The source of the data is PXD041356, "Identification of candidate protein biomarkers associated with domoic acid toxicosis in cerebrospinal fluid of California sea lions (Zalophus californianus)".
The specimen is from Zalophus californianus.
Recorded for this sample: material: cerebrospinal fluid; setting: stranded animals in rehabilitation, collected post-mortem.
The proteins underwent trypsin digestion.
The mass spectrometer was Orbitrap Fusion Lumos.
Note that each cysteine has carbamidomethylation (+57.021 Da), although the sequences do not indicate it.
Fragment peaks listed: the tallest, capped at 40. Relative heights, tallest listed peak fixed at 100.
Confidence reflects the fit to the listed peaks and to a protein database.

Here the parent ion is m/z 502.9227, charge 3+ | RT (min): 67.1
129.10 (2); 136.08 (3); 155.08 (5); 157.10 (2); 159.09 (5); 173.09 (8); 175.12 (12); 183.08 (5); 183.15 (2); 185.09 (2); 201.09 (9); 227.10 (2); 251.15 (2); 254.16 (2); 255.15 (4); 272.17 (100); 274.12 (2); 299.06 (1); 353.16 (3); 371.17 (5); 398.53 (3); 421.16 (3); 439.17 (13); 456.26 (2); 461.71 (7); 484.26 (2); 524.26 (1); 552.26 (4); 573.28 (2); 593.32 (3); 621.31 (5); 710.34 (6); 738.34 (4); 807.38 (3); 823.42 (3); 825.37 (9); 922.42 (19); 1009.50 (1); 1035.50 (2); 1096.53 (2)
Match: EALPSWLHWDPR 99%
Mods: none
Elemental formula: C71H99N19O18
Calculated monoisotopic mass: 1505.7415 Da
Mass error: +3.1 ppm
Share of listed intensity explained: 76%
Bond coverage: 9 of 11
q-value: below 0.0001
From protein: Dystroglycan 1 (DAG1, A0A6J2CE29)
Residues: 99-110
Taxon: Zalophus californianus
Order not fixed by the main ion series: E1-A2, W9-D10
Explained peaks: y1 = 175.12, y2 = 272.17, y4 = 573.28, y5 = 710.34, y6 = 823.42, y7 = 1009.50, y8 = 1096.53, y9³⁺ = 398.53, b2 = 201.09, y2-H2O = 254.16, y2-NH3 = 255.15, b2-H2O = 183.08, a2 = 173.09, int PS-CO = 157.10, int PS = 185.09, int LH = 251.15, int SW = 274.12, int PSW-H2O = 353.16, int PSW = 371.17, int HWD = 439.17, int LPSW = 484.26, int SWLH = 524.26, int LHWD = 552.26, int PSWLH = 621.31, imm(W) = 159.09